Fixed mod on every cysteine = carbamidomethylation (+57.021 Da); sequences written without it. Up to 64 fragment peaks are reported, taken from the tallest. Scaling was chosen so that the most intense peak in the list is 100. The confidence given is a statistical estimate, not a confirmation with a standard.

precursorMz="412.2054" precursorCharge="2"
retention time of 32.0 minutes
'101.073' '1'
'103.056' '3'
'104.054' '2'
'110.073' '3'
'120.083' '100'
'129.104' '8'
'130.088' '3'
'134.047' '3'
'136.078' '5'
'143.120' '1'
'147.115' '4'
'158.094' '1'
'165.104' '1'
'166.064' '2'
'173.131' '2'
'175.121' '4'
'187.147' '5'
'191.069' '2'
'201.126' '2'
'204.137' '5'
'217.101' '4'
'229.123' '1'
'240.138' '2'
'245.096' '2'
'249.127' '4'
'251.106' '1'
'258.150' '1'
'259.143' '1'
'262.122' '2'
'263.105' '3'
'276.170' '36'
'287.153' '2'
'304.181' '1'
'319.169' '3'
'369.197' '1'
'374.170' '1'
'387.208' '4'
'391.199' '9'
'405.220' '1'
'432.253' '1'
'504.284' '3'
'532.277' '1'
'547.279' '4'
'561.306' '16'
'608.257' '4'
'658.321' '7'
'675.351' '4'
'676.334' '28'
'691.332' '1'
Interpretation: FN(deam)GIDTR (confidence 99%)
Molecular formula: C35H54N10O13 | Mass error: +11.0 ppm | Bond coverage: 6 of 6 | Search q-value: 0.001 | Taxon: Carnobacterium maltaromaticum
Ion assignments: 120.083 imm F, 158.094 y1-NH3+, 175.121 y1+, 201.126 internal ID-CO, 229.123 internal ID, 245.096 b2-H2O+, 259.143 y2-NH3+, 263.105 b2+, 276.170 y2+, 374.170 y3-NH3+, 391.199 y3+, 504.284 y4+, 561.306 y5+, 658.321 y6-H2O+, 676.334 y6+

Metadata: The protease here was trypsin. MS2 spectra: HCD, acquired on Q Exactive HF-X.